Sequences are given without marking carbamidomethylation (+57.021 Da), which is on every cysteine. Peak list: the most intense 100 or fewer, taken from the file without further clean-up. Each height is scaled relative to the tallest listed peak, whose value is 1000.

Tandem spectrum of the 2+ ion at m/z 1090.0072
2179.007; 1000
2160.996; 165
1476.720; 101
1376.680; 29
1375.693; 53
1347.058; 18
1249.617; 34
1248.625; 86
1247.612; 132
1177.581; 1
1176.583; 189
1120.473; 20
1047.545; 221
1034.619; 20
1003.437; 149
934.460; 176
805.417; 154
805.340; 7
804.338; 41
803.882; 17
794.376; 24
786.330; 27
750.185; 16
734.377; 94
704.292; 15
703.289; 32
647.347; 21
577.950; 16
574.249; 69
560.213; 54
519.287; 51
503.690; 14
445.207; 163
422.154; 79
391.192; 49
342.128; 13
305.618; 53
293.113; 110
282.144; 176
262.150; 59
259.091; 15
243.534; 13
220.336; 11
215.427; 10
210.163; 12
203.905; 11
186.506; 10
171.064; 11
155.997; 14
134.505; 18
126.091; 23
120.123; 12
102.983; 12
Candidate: [Gln->pyro-Glu]-QK[Acetyl]YEETQAELEASQKESR
Posterior probability: 99%
Modified residues: cyclisation to pyroglutamate on the N-terminus and acetylation on K2; Calculated monoisotopic mass: 2178.0077 Da; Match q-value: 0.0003; Taxon: Mus musculus; Neutral mass: 2178.000 Da
Marked peaks: Imm-K(ac)-17 at 126.091; internal EE at 259.091; y2 at 262.150; b2 at 282.144; internal YE at 293.113; y3 at 391.192; internal YEE at 422.154; b3 at 445.207; y4 at 519.287; b4 at 574.249; y5 at 647.347; b5 at 703.289; b5 M+1 at 704.292; y6 at 734.377; b6-18 at 786.330; y14-18^2 at 794.376; b6 at 804.338; b6 M+1 at 805.340; y7 at 805.417; y8 at 934.460; b8 at 1003.437; y9 at 1047.545; y10 at 1176.583; y10 M+1 at 1177.581; y11 at 1247.612; y11 M+1 at 1248.625; y11 M+2 at 1249.617; y12 at 1375.693; y13 at 1476.720; precursor at 2179.007

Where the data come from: Organism of origin: Mus musculus. Digest: trypsin. These spectra were measured on Q Exactive.